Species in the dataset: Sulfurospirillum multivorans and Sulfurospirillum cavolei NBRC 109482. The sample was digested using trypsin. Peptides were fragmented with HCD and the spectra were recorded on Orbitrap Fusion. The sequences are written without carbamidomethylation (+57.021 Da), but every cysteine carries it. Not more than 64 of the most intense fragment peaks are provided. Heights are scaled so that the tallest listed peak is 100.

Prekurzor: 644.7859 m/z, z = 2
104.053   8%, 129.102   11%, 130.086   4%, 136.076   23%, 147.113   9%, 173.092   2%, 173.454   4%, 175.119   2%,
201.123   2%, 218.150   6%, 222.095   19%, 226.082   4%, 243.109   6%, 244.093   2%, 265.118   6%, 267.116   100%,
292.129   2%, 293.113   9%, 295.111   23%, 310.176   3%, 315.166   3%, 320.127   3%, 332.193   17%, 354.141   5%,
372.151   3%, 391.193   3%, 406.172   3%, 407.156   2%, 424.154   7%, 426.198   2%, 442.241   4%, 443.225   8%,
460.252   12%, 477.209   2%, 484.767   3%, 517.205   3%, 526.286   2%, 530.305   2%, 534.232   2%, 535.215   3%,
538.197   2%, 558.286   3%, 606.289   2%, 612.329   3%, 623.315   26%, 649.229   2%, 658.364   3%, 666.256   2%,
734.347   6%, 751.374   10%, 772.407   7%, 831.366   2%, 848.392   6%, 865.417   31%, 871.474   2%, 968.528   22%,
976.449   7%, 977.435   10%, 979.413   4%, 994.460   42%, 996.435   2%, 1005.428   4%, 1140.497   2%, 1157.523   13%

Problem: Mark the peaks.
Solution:
m/z 147.113: y1
m/z 218.150: y2
m/z 332.193: y3
m/z 460.252: y4
m/z 623.315: y5
m/z 751.374: y6
m/z 865.417: y7
m/z 994.460: y8
m/z 1157.523: y9
m/z 295.111: b2
m/z 424.154: b3
m/z 538.197: b4
m/z 666.256: b5
m/z 129.102: y1-H2O
m/z 130.086: y1-NH3
m/z 201.123: y2-NH3
m/z 315.166: y3-NH3
m/z 442.241: y4-H2O
m/z 443.225: y4-NH3
m/z 606.289: y5-NH3
m/z 734.347: y6-NH3
m/z 848.392: y7-NH3
m/z 976.449: y8-H2O
m/z 977.435: y8-NH3
m/z 1140.497: y9-NH3
m/z 649.229: b5-NH3
m/z 267.116: a2
m/z 226.082: int. EN-H2O
m/z 243.109: int. NQ
m/z 244.093: int. EN
m/z 265.118: int. YE-CO
m/z 292.129: int. QY
m/z 293.113: int. YE
m/z 354.141: int. ENQ-H2O
m/z 372.151: int. ENQ
m/z 406.172: int. NQY
m/z 407.156: int. YEN
m/z 477.209: int. YQNA
m/z 534.232: int. NQYQ
m/z 535.215: int. YENQ
m/z 104.053: imm(M)
m/z 136.076: imm(Y)

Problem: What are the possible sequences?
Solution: MYENQYQNAK - 0.99

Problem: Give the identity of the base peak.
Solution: The m/z 267.116 peak is a2, meaning the first 2 residues (MY), charge 1+, minus CO.